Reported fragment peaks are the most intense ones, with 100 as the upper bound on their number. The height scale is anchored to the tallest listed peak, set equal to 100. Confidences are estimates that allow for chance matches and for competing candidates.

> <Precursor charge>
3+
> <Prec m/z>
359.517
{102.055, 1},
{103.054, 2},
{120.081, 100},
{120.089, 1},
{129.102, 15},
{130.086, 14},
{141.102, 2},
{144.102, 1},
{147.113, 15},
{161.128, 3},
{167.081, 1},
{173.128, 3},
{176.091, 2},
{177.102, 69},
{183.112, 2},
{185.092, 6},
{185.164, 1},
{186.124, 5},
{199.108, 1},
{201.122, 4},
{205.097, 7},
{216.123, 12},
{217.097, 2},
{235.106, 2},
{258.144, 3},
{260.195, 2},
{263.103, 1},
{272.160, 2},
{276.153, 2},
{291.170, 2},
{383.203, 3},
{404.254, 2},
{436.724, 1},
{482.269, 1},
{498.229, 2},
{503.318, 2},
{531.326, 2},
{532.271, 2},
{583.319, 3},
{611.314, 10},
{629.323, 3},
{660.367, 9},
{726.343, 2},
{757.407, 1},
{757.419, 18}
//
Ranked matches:
1) GFDPERVEK | 99%
PTMs: none; Calculated monoisotopic mass: 1075.5298 Da; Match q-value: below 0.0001; Stretches of unproven order: G1-F2, R6-V7
Annotation:
* 147.113 = y1
* 276.153 = y2
* 531.326 = y4
* 660.367 = y5
* 757.419 = y6
* 436.724 = y7^2
* 205.097 = b2
* 129.102 = y1-18
* 130.086 = y1-17
* 258.144 = y2-18
* 177.102 = a2
* 235.106 = int(FD-28)
* 263.103 = int(FD)
* 383.203 = int(PER)
* 482.269 = int(PERV)
* 498.229 = int(DPER)
* 611.314 = int(PERVE)
* 102.055 = imm E
* 120.081 = imm F

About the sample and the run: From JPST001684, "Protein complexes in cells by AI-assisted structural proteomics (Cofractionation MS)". Species sampled: Bacillus subtilis subsp. subtilis str. 168. Digest: trypsin. The mass spectrometer used for acquisition was Q Exactive.